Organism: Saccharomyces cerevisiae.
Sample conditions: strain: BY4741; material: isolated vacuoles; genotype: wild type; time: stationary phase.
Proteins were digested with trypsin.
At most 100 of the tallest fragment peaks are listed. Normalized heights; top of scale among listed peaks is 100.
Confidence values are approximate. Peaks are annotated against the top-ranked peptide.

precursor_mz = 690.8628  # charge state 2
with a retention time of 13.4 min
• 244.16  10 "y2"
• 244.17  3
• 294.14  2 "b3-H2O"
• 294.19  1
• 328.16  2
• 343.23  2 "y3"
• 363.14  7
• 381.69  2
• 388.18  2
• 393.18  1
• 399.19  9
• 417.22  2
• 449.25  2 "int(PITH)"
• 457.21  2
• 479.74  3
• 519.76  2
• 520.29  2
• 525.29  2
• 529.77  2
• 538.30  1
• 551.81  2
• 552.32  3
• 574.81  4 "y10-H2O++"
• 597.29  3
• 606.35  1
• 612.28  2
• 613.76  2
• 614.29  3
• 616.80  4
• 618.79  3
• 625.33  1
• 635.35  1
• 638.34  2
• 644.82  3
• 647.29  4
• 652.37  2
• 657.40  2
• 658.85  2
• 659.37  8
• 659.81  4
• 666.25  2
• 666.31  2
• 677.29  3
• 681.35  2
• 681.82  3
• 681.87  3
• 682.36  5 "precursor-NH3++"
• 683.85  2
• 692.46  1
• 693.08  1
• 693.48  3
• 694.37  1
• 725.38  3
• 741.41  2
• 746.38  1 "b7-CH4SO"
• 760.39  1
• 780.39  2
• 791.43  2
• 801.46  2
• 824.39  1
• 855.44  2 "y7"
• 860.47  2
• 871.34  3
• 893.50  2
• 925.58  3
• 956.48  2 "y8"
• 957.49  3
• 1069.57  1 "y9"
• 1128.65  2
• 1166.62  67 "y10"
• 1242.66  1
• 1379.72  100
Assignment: DVPITHM(+15.99)VEVPK (99%)
Chemical formula: C61H101N15O19S | Calculated mass: 1379.7119 Da | Error: -0.6 ppm | Bond coverage: 6 of 11 | Protein: Protein YIM1 (YIM1, P28625) | Protein's organism: Saccharomyces cerevisiae